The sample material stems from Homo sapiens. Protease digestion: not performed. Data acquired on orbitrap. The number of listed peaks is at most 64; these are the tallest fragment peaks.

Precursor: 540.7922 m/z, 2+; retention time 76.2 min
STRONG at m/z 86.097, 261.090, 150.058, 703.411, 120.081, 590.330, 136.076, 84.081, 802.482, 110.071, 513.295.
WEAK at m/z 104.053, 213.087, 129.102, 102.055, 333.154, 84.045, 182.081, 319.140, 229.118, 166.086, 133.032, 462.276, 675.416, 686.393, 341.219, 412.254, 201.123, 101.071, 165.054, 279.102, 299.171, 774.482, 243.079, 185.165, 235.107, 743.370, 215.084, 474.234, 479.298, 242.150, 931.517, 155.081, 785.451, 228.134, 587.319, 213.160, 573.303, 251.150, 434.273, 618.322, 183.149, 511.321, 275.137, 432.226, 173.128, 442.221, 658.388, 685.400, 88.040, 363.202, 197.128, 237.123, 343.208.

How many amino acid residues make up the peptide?
Its length is 9 residues.

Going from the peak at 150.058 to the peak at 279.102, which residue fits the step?
That is a gap of 129.044, so it matches glutamate (E) (residue mass 129.043).

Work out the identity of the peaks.
150.058: y1 +M, 279.102: y2 +E, 363.202: b3 +KYA, 462.276: b4 +V, 590.330: b5 +Q, 703.411: b6 +L, 802.482: b7 +V, 931.517: b8 +E, 261.090: y2-H2O, 275.137: b2-NH3, 573.303: b5-NH3, 685.400: b6-H2O, 686.393: b6-NH3, 343.208: b6-H2O^2+, 785.451: b7-NH3, 434.273: a4, 675.416: a6, 774.482: a7, 185.165: internal-LV-CO, 201.123: internal-VE-CO, 213.160: internal-LV, 228.134: internal-VQ, 229.118: internal-VE, 235.107: internal-YA, 242.150: internal-QL, 299.171: internal-AVQ, 341.219: internal-VQL, 412.254: internal-AVQL, 84.045: imm. E-H2O, 84.081: imm. K-NH3, 86.097: imm. L/I, 101.071: imm. Q, 102.055: imm. E, 104.053: imm. M, 136.076: imm. Y

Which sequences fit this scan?
KYAVQLVEM, confident, 99%